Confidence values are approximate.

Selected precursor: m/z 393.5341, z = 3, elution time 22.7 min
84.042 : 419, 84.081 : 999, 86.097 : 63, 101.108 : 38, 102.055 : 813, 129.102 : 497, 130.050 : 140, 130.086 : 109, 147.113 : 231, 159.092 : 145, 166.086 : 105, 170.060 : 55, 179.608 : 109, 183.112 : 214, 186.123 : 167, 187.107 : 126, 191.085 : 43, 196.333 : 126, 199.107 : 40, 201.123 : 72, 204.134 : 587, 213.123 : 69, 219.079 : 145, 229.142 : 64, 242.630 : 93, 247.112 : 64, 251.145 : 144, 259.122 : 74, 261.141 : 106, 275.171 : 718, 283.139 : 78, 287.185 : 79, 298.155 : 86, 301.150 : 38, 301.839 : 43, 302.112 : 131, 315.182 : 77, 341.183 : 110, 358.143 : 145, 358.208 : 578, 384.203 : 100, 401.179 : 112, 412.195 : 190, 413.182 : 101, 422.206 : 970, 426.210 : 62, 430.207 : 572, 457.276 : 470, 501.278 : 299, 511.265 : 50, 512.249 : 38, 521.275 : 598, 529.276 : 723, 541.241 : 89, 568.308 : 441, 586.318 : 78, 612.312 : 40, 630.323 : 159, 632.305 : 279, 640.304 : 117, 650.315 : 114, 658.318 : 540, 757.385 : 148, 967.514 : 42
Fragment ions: imm. K-NH3 (84.081) | a1 (101.108) | imm. E (102.055) | y1-H2O (129.102) | y1-NH3 (130.086) | y1 (147.113) | imm. W (159.092) | y2-H2O (186.123) | y2-NH3 (187.107) | int(M[Oxidation]A-CO) (191.085) | y2 (204.134) | int(M[Oxidation]A) (219.079) | y5-CH4SO 2+ (229.142) | int(VM[Oxidation]) (247.112) | y5 2+ (261.141) | y3 (275.171) | a2 (287.185) | b2-NH3 (298.155) | int(WD) (302.112) | b2 (315.182) | y4-CH4SO (358.208) | int(WDV) (401.179) | b3-H2O (412.195) | b3-NH3 (413.182) | y4 (422.206) | b3 (430.207) | y5-CH4SO (457.276) | a4 (501.278) | b4-H2O (511.265) | b4-NH3 (512.249) | y5 (521.275) | b4 (529.276) | y6-CH4SO (586.318) | a5 (630.323) | y6-H2O (632.305) | b5-H2O (640.304) | y6 (650.315) | b5 (658.318) | b6 (757.385)
Call: KWDVEVM[Oxidation]AGK
Est. probability: 99%
Mods: oxidation on M7 | Elemental formula: C52H83N13O16S | Precursor mass error: +0.3 ppm | Explained intensity: 80% | Source protein: Trehalose-6-phosphate phosphatase (SMACR_07606, A0A8S9A197) | Location: 869-878 | Order taken from the database: K1-W2

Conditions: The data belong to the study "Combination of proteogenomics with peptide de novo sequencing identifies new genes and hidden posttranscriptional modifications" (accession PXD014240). The sample analysed here came from Sordaria macrospora. Experimental condition: strain: R19027 (wild type); genotype: wild type; genome: PRJNA391581; material: mycelium; time: 7 days; medium: BMM liquid medium; method: trypsin digestion, pH 8. Proteins were proteolysed with trypsin.